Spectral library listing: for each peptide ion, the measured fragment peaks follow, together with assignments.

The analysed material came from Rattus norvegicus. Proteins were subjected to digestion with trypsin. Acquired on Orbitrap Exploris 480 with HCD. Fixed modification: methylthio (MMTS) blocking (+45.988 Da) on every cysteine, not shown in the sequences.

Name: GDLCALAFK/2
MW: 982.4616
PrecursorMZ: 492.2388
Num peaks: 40
110.071 161
120.081 777 F immonium
127.050 312
129.102 295 y1-H2O
130.065 127
130.087 169 y1-NH3
136.076 476
145.061 209 a2
147.113 437 y1
159.091 426
167.082 142
170.060 280
173.056 166 b2
175.119 231
185.166 157
201.123 275
213.161 124
221.042 98 int(CA)
235.092 117
240.135 152
260.196 110
280.166 196
286.140 178 b3
294.181 415 y2
298.140 130
305.127 161
322.157 304
334.125 202 int(LCA)
365.218 304 y3
405.165 169 int(CALA)
478.302 145 y4
488.319 215
549.338 547 y5
560.322 143
635.384 690
636.398 109
698.334 999 y6
724.348 108
798.451 445
811.418 333 y7
Confidence: very high

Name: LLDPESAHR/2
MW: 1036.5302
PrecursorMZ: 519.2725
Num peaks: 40
110.071 217 H immonium
129.102 527
147.112 195
157.134 259
175.119 326 y1
185.128 121
199.180 687 a2
201.123 117
209.092 150
212.104 114
227.175 244 b2
249.160 107
331.118 175
337.189 152
339.629 149
348.674 456 y6++
365.186 145
370.688 420
406.187 205 y7++
419.707 155
470.249 143 y4
473.726 130
474.217 306
480.217 236
482.733 241
488.730 580
497.737 562
510.258 275
563.314 296
598.365 239
655.329 213 b6
662.388 158
696.343 999 y6
740.375 177
763.430 143
789.397 110
811.375 501 y7
853.395 134
924.437 153
925.423 137
Confidence: very high